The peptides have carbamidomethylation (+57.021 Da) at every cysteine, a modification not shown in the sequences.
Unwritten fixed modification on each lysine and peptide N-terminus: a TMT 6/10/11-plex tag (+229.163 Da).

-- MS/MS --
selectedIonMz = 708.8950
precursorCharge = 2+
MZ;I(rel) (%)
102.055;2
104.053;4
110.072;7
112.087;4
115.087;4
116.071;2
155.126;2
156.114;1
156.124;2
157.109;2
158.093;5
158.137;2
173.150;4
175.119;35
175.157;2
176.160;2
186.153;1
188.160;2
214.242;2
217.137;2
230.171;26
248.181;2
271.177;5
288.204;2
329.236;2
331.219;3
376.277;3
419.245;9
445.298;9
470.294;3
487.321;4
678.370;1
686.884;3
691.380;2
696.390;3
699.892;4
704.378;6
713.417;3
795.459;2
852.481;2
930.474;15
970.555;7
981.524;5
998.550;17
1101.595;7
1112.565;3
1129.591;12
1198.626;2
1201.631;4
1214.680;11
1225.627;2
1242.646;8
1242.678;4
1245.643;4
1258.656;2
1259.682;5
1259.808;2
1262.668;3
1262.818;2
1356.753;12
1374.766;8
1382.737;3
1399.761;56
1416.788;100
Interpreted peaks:
- Imm-E, 102.055
- Imm-M, 104.053
- Imm-R-NH3, 112.087
- y1-H2O, 157.109
- y1-NH3, 158.093
- y1, 175.119
- intact tag, 230.171
- y2-NH3, 271.177
- y2, 288.204
- b1, 331.219
- y3, 419.245
- b2-NH3, 470.294
- b2, 487.321
- b4-NH3, 696.390
- parent-H2O 2+, 699.892
- y6, 704.378
- b4, 713.417
- b5-NH3, 795.459
- b6-NH3, 852.481
- y8, 930.474
- a7, 970.555
- b7-NH3, 981.524
- b7, 998.550
- a8, 1101.595
- b8-NH3, 1112.565
- b8, 1129.591
- a9, 1214.680
- b9, 1242.678
- parent, 1416.788
Best candidate: TRPEVGEMLR
Estimated confidence: high
Mods: only the fixed ones
Molecular formula: C57[13C]4H106N17[15N]O18S
Theoretical neutral mass: 1415.7758 Da
Matched intensity: 64%
Cleavages seen: 6 of 9
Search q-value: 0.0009
Protein match: Chaperone Ric-8A (RIC8A, Q9NPQ8)
Protein's organism: Homo sapiens
Precursor neutral mass: 1415.775 Da
Order not fixed by the main ion series: P3-E4, V5-E7

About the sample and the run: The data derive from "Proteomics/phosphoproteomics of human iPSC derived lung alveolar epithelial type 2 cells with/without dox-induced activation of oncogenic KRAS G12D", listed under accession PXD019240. Sample from Homo sapiens. Conditions of this sample: strain: iPSC line with NKX2-1 GFP and SFTPC tdTomato reporters; material: iPSC-derived alveolar epithelial type 2 cells; genotype: doxycycline-inducible KRAS G12D in AAVS1; extract: whole proteome; tmt mix: doxycycline vs vehicle. Enzyme used for proteolysis: trypsin. Acquisition instrument: Q Exactive HF-X. Note that fragments of known charge are reported as if singly charged.